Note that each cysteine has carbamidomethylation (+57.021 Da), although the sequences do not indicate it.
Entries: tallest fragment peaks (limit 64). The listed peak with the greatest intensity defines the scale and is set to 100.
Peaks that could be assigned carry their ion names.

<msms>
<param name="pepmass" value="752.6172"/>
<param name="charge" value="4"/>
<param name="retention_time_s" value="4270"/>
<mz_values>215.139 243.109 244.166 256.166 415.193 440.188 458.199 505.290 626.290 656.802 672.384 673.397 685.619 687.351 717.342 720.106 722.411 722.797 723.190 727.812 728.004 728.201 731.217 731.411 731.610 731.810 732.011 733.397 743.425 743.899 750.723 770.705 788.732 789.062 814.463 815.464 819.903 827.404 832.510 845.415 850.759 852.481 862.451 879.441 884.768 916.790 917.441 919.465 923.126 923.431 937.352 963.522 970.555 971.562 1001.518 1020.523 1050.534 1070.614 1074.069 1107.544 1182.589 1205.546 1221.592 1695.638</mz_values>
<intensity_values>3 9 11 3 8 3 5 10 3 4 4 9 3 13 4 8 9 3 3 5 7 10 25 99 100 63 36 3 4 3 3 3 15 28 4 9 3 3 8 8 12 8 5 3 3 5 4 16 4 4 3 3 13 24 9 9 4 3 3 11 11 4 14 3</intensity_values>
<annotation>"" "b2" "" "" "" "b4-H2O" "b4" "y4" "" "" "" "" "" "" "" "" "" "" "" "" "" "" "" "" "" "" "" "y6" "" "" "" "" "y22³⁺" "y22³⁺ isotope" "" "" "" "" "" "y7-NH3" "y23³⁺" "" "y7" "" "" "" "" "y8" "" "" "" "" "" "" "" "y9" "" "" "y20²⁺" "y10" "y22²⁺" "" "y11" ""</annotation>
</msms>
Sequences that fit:
* [Carbamyl]-AQNTWGCGNSLRTALINSTGEEVAMRK 90%
Mods: carbamylation on the N-terminus
Theoretical neutral mass: 3006.4400 Da
Precursor error: -0.1 ppm
Explained intensity: 22%
From protein: Prelamin-A/C (LMNA, P02545)
Residues: 516-542
Neutral mass: 3006.440 Da

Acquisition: Sampled organism(s): Homo sapiens. The sample: strain: U2OS; treatment: hydroxyurea; time: 2 h; extract: His10-SUMO-2 conjugate purification (denaturing). Proteins were subjected to digestion with trypsin. Dissociation method: HCD.